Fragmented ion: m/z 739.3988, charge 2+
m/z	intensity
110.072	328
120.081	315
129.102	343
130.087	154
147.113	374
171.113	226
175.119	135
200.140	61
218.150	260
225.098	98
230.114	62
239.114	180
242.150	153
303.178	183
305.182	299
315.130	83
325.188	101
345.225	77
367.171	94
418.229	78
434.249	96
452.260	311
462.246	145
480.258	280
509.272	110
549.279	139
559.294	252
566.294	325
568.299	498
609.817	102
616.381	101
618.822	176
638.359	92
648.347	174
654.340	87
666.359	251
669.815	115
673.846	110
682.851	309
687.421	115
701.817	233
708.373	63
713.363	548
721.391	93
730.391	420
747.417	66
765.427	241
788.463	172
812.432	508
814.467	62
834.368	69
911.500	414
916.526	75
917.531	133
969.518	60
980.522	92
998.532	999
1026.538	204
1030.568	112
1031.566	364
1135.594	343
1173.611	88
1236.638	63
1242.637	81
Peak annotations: y1 147.11; y2 218.15; y3 305.18; y5 509.27; y6 566.29; y7 713.36; y8 812.43; y9 911.50; y10 998.53; y11 1135.59; y11++ 568.30; y12 1236.64; y12++ 618.82; y13++ 654.34; y14++ 682.85; b2 171.11; b3 242.15; b5 480.26; b7 666.36; b8 765.43; b10 969.52; b11 1026.54; b12 1173.61; y1-H2O 129.10; y1-NH3 130.09; y2-H2O 200.14; y10-H2O 980.52; y11-H2O++ 559.29; y12-H2O++ 609.82; y14-H2O++ 673.85; b4-H2O 325.19; b5-H2O 462.25; b6-H2O 549.28; b7-H2O 648.35; b8-H2O 747.42; b13-H2O 1242.64; a5 452.26; a7 638.36; parent-H2O++ 730.39; int HS 225.10; int GAT 230.11; int TH 239.11; int GATH 367.17; Imm-H 110.07; Imm-F 120.08
Putative peptide: IGATHSVVFGGFSAK (99%)
Mods: none
Matched intensity: 82%
Further peaks fit a co-eluting peptide: TSSGINQTAATVGLR, charge 2, m/z 738.39; its peaks: y1 175.12; y3 345.23; y6 616.38; y7 687.42; y8 788.46; y9 916.53; y10 1030.57

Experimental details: The sample derives from Burkholderia sp. H5.7(2011). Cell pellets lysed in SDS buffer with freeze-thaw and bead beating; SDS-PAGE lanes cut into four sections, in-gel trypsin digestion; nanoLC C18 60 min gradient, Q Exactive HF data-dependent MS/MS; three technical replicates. Conditions of this sample: strain: SRS-46; genome: SAMN08567954; material: cells; treatment: untreated (no uranium); dose: 0 µM uranium; time: 1 day; medium: 4 M medium with 0.04% yeast extract. Digestion protease: trypsin.